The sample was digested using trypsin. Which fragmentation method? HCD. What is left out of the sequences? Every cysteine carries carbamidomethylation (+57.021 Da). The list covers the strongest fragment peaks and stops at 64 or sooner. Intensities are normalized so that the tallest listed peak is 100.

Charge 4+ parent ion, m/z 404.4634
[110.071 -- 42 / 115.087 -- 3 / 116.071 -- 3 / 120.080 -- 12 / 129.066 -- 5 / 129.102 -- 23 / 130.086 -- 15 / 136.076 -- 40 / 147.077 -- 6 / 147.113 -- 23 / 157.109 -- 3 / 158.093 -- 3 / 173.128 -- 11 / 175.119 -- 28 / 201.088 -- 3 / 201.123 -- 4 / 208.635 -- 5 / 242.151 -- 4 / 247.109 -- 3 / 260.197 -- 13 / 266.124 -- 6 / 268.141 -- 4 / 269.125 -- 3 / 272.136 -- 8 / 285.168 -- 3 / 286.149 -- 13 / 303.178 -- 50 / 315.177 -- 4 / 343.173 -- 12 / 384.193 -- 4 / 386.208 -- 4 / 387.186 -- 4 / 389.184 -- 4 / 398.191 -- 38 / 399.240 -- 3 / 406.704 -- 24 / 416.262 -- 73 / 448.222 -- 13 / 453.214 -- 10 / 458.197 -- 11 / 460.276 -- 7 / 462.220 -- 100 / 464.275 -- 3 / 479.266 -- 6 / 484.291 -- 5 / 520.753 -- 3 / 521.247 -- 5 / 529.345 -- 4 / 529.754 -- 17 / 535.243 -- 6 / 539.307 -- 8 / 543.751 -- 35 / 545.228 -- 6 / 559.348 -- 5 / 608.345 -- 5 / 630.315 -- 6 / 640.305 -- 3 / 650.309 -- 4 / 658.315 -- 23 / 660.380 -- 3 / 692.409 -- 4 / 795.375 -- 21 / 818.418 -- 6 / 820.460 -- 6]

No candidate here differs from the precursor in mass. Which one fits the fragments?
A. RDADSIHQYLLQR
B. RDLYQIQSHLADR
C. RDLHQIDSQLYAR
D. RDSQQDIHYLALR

A (RDADSIHQYLLQR). b and y ion matches: 17 for A, 2 for B, 2 for C and 2 for D.

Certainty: confident
Peaks accounted for: {"110.071": "immonium H", "136.076": "immonium Y", "157.109": "y1-18", "158.093": "y1-17", "173.128": "internal-SI-28", "175.119": "y1", "201.123": "internal-SI", "208.635": "y3^2", "242.151": "internal-LQ", "266.124": "internal-HQ", "272.136": "b2", "285.168": "y2-18", "286.149": "y2-17", "303.178": "y2", "315.177": "a3", "343.173": "b3", "387.186": "internal-ADSI", "389.184": "b7-18^2", "398.191": "b7^2", "416.262": "y3", "453.214": "b8-18^2", "458.197": "b4", "462.220": "b8^2", "479.266": "y7^2", "529.345": "y4", "535.243": "b9-17^2", "543.751": "b9^2", "545.228": "b5", "640.305": "b6-18", "658.315": "b6", "692.409": "y5", "795.375": "b7", "820.460": "y6"}